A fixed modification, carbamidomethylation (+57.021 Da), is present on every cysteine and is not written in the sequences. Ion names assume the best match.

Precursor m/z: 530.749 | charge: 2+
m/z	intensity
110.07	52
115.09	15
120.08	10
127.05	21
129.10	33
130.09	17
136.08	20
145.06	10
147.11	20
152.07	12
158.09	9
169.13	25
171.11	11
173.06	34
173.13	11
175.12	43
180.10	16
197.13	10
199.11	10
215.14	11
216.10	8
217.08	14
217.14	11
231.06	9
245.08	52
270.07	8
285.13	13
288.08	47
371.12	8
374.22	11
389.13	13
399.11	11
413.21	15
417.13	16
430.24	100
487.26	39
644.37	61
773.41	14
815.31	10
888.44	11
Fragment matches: y1+ +R at 175.12, y4+ +PTG at 430.24, y6+ +IT at 644.37, y7+ +E at 773.41, y8+ +D at 888.44, b2+ +GD at 173.06, b3+ +D at 288.08, b4+ +E at 417.13, y1-NH3+ at 158.09, y4-NH3+ at 413.21, b3-H2O+ at 270.07, b4-H2O+ at 399.11, a2+ at 145.06, a4+ at 389.13, TP-CO internal at 171.11, IT-H2O internal at 197.13, TP internal at 199.11, IT internal at 215.14, DE-CO internal at 217.08, DD internal at 231.06, DE internal at 245.08
Sequences that fit:
#1 GDDEITPTGR (confidence 0.99)
Chemical formula: C42H69N13O19 | Calculated monoisotopic mass: 1059.4833 Da | Matched intensity: 59% | Bond coverage: 5 of 9 | Residues whose order the peaks leave open: G1-D2, I5-T6, P7-G9

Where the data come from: The study covers Spodoptera frugiperda and Trichoplusia ni. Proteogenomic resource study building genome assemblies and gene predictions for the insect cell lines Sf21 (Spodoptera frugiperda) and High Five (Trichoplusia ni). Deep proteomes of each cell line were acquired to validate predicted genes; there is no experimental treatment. Cell pellets lysed by sonication in RapiGest, reduced/alkylated, TCA precipitated, LysC/trypsin digested, HLB desalted, offline high-pH RP fractionation into 10 pooled fractions; nanoLC-MS/MS DDA HCD on Orbitrap Fusion Lumos. Sample conditions: strain: Sf21; material: cells; extract: tryptic peptides, high pH reversed-phase prefractionated; method: MaxQuant Andromeda peak list, HCD FTMS. Digestion of the proteins employed trypsin. Note that fragments of known charge are reported as if singly charged.